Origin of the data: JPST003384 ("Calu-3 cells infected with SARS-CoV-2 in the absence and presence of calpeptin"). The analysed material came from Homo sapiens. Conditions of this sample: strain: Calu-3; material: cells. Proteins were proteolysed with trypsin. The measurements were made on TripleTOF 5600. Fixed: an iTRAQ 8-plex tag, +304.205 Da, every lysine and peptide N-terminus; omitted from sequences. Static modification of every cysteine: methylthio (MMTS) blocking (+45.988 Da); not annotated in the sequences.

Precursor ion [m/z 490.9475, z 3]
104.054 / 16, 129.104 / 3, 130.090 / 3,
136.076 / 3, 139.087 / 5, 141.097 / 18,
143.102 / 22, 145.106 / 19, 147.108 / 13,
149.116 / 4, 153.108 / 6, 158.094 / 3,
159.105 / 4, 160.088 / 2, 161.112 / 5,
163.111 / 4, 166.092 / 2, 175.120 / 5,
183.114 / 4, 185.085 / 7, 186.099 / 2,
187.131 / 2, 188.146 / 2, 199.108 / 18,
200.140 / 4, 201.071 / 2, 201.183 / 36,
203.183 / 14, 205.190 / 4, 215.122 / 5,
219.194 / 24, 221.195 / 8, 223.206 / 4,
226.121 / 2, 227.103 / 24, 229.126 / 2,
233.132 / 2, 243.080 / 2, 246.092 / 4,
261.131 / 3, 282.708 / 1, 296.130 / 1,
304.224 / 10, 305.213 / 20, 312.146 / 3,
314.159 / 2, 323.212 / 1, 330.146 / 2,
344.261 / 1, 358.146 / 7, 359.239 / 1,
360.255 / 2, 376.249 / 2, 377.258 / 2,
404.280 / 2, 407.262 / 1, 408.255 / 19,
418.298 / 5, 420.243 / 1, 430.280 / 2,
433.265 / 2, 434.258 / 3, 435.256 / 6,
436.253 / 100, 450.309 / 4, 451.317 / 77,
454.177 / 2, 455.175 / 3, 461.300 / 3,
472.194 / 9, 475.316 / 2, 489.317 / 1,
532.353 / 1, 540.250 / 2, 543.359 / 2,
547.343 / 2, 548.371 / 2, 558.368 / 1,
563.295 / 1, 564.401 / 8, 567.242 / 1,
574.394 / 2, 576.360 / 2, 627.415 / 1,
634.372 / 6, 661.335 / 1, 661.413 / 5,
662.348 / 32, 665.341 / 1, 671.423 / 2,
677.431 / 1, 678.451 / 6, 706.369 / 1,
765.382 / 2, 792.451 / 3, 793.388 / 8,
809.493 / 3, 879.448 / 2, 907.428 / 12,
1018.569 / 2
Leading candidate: MPEMNIK, highly likely
Molecular formula: C50[13C]14H111N15[15N]2O17S2
Precursor error: +0.8 ppm
Explained intensity: 49%
Bond coverage: 5 of 6
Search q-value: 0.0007
Taxon: Homo sapiens
Precursor neutral mass: 1469.821 Da
Residues the ladder does not order: P2-E3
Annotation: 451.317 [y1] | 564.401 [y2] | 282.708 [y2 2+] | 678.451 [y3] | 809.493 [y4] | 436.253 [b1] | 662.348 [b3] | 793.388 [b4] | 907.428 [b5] | 661.413 [y3-NH3] | 792.451 [y4-NH3] | 408.255 [a1] | 199.108 [int PE-CO] | 227.103 [int PE] | 246.092 [int MN] | 104.054 [immonium M] | 305.213 [cleaved tag]